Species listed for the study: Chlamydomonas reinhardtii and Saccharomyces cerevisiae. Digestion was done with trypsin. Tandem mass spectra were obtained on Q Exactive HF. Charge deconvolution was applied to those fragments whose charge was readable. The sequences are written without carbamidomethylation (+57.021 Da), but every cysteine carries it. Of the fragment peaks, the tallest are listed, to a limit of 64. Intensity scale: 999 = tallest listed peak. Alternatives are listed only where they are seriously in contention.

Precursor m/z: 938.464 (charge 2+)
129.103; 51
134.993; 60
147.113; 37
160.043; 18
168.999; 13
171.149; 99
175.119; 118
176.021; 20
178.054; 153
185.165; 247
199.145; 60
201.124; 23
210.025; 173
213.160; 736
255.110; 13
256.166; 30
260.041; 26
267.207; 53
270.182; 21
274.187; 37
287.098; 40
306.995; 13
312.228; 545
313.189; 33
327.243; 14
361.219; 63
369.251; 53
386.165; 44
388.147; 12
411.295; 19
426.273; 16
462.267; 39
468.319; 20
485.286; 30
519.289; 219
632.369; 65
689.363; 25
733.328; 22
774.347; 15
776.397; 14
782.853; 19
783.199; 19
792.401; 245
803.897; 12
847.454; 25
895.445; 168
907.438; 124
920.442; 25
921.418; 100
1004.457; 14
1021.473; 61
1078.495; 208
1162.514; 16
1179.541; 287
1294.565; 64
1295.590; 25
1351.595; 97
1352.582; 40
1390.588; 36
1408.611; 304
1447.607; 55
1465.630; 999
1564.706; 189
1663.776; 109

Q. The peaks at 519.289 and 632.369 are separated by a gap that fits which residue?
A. Delta = 113.080; match: leucine or isoleucine (L/I) (residue mass 113.084).

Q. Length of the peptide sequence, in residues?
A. Residue count: 19.

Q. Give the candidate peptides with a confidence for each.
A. VIVVGGGDTGNDCLGTSVR
Reliability: 0.99

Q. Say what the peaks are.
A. 1465.630: y15, 213.160: b2, 312.228: b3, 1408.611: y14, 1179.541: y11, 185.165: a2, 792.401: y7, 519.289: y5, 1078.495: y10, 1564.706: y16, 907.438: y8, 175.119: y1, 1663.776: y17, 171.149: internal-VV-CO, 1351.595: y13, 632.369: y6, 1294.565: y12, 361.219: y3, 1021.473: y9, 199.145: internal-VV, 369.251: internal-IVVG, 287.098: internal-GND, 462.267: y4, 274.187: y2, 313.189: internal-VVGG, 256.166: internal-VVG, 468.319: b5, 782.853: y16++, 411.295: b4, 1162.514: y11-NH3, 774.347: y16-NH3++, 388.147: internal-DTGN

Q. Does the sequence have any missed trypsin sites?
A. No.